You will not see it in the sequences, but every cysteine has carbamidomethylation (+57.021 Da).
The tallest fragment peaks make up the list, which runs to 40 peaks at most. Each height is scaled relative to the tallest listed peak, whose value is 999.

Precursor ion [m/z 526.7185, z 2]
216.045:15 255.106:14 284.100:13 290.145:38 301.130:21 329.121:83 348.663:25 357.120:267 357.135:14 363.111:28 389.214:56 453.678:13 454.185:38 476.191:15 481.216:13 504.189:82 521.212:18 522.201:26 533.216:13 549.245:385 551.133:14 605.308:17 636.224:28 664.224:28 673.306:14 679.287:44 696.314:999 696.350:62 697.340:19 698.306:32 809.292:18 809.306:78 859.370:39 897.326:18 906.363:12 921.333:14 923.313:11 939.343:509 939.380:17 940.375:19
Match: LY(ph)FCVDR
Estimated confidence: firm, 99%
Alternatives: none close
Mods: phosphorylation on Y2; Calculated mass: 1051.4198 Da; Explained intensity: 80%; From protein: Insulin receptor substrate 4 (IRS4, O14654); Location: 655-661; Residues the ladder does not order: D6-R7
Interpreted peaks:
216.045 15 ?
255.106 14 ?
284.100 13 ?
290.145 38 y2
301.130 21 ?
329.121 83 ?
348.663 25 y5^2
357.120 267 b2
357.135 14 ?
363.111 28 ?
389.214 56 y3
453.678 13 ?
454.185 38 ?
476.191 15 a3
481.216 13 ?
504.189 82 b3
521.212 18 ?
522.201 26 internal FCVD
533.216 13 ?
549.245 385 y4
551.133 14 internal Y(ph)FC
605.308 17 ?
636.224 28 a4
664.224 28 b4
673.306 14 ?
679.287 44 y5-NH3
696.314 999 y5
696.350 62 ?
697.340 19 ?
698.306 32 ?
809.292 18 ?
809.306 78 ?
859.370 39 ?
897.326 18 ?
906.363 12 ?
921.333 14 y6-H2O
923.313 11 ?
939.343 509 y6
939.380 17 ?
940.375 19 ?

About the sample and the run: Species: Homo sapiens. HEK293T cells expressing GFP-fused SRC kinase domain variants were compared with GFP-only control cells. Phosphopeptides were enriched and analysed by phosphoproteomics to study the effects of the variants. Conditions of this sample: strain: HEK293T; material: cell lysate; extract: TiO2 phosphopeptide enrichment. Proteins were digested with trypsin.